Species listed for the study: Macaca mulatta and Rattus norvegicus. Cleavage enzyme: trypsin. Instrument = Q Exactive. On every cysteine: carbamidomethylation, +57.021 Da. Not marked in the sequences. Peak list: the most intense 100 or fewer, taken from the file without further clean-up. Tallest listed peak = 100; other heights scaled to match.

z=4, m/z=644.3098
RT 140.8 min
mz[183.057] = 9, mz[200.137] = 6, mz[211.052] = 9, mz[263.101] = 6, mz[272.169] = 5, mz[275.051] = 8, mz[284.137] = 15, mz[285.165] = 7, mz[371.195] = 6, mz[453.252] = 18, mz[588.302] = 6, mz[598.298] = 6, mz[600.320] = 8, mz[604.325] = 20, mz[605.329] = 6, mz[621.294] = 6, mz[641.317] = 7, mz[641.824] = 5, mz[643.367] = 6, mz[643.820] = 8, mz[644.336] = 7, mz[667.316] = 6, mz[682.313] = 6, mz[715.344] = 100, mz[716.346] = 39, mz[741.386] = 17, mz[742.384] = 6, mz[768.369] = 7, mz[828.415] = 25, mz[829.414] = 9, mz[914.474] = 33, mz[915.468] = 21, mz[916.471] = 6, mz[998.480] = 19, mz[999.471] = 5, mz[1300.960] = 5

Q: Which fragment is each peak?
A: [(263.101, "internal FD"), (284.137, "internal PW"), (285.165, "b(2)"), (371.195, "y(6)^2"), (453.252, "b(4)"), (598.298, "b(10)-H3PO4^2"), (600.320, "b(5)"), (604.325, "y(5)"), (605.329, "y(5) 13C"), (641.317, "y(11)^2"), (641.824, "y(11)^2 13C"), (715.344, "b(6)"), (716.346, "b(6) 13C"), (741.386, "y(6)"), (742.384, "y(6) 13C"), (768.369, "b(13)-H3PO4^2"), (828.415, "y(7)"), (829.414, "y(7) 13C"), (998.480, "b(8)")]

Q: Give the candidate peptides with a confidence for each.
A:
1. RQPAFDPWKS[Phospho]PENISHSEQLK 99%

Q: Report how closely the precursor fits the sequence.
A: The deviation from the calculated m/z of 644.3089 is +1.4 ppm.